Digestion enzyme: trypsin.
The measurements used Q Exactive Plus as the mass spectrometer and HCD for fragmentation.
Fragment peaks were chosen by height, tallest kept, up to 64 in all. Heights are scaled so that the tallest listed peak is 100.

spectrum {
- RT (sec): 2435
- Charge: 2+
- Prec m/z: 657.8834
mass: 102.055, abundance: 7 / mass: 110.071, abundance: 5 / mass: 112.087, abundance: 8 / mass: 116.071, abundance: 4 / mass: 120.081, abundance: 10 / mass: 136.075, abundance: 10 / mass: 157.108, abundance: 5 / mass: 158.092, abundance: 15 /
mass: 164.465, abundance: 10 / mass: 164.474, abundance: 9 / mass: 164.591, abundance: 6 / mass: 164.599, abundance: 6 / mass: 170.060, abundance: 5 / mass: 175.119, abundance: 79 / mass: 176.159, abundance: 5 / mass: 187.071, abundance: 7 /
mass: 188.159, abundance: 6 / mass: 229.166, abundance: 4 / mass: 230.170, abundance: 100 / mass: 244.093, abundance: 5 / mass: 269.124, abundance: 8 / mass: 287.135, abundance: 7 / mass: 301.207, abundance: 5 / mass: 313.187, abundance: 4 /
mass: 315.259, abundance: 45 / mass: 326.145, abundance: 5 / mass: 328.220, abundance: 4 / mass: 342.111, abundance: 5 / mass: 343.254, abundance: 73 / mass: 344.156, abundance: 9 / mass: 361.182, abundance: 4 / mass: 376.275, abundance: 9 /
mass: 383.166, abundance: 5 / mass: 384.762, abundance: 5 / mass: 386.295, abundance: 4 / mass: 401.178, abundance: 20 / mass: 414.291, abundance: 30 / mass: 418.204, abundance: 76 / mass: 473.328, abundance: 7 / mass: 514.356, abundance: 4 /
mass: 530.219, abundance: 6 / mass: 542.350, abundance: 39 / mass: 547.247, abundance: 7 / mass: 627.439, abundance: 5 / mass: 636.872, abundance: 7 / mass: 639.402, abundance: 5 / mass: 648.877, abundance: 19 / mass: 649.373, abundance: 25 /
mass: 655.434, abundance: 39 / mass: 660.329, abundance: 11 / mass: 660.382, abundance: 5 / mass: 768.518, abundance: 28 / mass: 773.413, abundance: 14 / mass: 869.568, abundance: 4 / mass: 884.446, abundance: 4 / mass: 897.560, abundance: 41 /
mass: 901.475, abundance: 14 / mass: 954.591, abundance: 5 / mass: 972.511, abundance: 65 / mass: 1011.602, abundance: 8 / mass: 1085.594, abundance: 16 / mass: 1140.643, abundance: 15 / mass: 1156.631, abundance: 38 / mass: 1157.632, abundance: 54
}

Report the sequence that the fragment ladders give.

The precursor ion at m/z 657.8834 carries charge 2+, so its neutral mass is 1313.752 Da.

y series from the C-terminal end, starting value H2O + H+ (19.018):
y1 175.119: +156.101 = R
y(n) 361.182: +186.063 = a mass that would fit W, or A + D, or E + G
y(n) 418.204: +57.022 = G
y(n) 547.247: +129.043 = E
y(n) 660.329: +113.082 = L/I
y(n) 773.413: +113.084 = L/I
y(n) 901.475: +128.062 = Q
y(n) 972.511: +71.036 = A
MH+ minus the last y ion: 342.25 = L/I with the terminal +229.16

Here is the b series, read from the N-terminus and starting from a proton (1.007):
b1 343.254: +342.247 = L/I with the terminal +229.16
b2 414.291: +71.037 = A
b3 542.350: +128.059 = Q
b4 655.434: +113.084 = L/I
b5 768.518: +113.084 = L/I
b6 897.560: +129.042 = E
b(n) 1011.602: +114.042 = maybe N, or G + G
b(n) 1140.643: +129.041 = E
Difference between MH+ less water and the last b ion: 156.11 = R

Given the precursor mass, the b ion at 1011.602 and the y ion at 361.182 break bonds that are 57.02 apart: G

Match = [TMT6plex]-IAQLLEGGER, mass (calc.) = 1313.751 Da. The masses do not tell L from I, so that choice is not read from the ladders.

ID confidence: near certain
Peak annotations: whole tag (230.170) | y1 (175.119) | y4 (418.204) | b1 (343.254) | y9 (972.511) | a1 (315.259) | b6 (897.560) | b4 (655.434) | b3 (542.350) | b2 (414.291) | b5 (768.518) | precursor-17^2 (649.373) | y4-17 (401.178) | precursor-18^2 (648.877) | b9 (1140.643) | y1-17 (158.092) | y7 (773.413) | y8 (901.475) | y6 (660.329) | y3-17 (344.156) | b8 (1011.602) | Imm-R-17 (112.087) | y5 (547.247) | y2-17 (287.135) | int. EG (187.071) | Imm-E (102.055) | y5-17 (530.219) | a4 (627.439) | int. EGG (244.093) | y1-18 (157.108) | y3 (361.182) | a3 (514.356) | y8-17 (884.446) | int. AQL (313.187) | a6 (869.568) | a2 (386.295)